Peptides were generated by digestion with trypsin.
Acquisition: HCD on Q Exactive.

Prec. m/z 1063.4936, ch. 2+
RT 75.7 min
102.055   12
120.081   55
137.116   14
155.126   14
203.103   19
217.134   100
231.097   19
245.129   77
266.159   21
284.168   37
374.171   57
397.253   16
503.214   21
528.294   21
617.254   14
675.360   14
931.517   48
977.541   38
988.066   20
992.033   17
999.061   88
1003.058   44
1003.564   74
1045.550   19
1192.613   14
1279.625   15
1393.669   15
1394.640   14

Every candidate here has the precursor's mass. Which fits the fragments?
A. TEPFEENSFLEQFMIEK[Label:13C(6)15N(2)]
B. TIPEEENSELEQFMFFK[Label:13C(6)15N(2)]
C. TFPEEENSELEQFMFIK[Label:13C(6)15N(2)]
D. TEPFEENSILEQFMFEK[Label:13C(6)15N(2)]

Answer: A

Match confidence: near certain
Fragment ions: 102.055 [immonium E], 120.081 [immonium F], 137.116 [y1-H2O+], 155.126 [y1+], 203.103 [a2+], 231.097 [b2+], 266.159 [y2-H2O+], 284.168 [y2+], 374.171 [internal EPF], 397.253 [y3+], 503.214 [internal EPFE], 528.294 [y4+], 617.254 [internal PFEEN], 675.360 [y5+], 1045.550 [y8+], 1192.613 [y9+]